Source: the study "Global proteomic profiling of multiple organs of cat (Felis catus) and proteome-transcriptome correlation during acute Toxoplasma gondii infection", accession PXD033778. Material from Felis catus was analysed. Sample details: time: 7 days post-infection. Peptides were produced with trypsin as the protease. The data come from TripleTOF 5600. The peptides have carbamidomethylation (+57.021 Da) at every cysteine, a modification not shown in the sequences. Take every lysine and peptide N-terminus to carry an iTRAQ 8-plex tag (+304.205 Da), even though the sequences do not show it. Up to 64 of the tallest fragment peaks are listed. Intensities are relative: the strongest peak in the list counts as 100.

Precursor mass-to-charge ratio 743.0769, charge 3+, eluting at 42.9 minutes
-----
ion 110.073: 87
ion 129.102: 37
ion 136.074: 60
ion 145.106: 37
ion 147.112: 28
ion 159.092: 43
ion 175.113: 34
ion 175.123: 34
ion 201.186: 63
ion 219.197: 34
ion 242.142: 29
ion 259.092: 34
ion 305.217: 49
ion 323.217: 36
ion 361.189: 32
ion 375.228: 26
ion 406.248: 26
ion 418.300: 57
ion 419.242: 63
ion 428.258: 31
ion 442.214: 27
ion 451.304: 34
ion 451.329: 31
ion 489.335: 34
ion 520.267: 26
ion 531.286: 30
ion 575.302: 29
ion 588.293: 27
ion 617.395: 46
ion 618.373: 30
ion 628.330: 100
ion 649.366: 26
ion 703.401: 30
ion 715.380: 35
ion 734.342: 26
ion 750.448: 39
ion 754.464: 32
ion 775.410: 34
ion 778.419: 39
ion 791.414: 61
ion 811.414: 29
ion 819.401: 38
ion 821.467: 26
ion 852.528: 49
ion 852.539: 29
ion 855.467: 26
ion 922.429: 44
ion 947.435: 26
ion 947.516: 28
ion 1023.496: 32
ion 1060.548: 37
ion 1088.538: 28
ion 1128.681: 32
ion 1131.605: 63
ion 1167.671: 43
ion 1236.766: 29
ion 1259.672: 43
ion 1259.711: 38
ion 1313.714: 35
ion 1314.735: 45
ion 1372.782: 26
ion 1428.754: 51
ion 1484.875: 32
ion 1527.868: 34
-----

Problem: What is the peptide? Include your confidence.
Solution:
  LAQHTIQALQSELDSLR, secure, 99%

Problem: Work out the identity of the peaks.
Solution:
- 375.228: y3
- 1060.548: y9
- 1131.605: y10
- 1259.672: y11
- 418.300: b1
- 489.335: b2
- 617.395: b3
- 754.464: b4
- 428.258: b5^2+
- 1167.671: b8
- 419.242: b5-18^2+
- 110.073: Imm-H

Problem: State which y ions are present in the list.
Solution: y3, y9, y10 and y11.

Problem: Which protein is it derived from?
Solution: Protein CASP (CUX1, A0ABI7W5W9), residues 614 to 630.

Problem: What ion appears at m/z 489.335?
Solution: The m/z 489.335 peak is b2, meaning the first 2 residues (LA), charge 1+.

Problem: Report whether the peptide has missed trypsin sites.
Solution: Missed cleavages: none.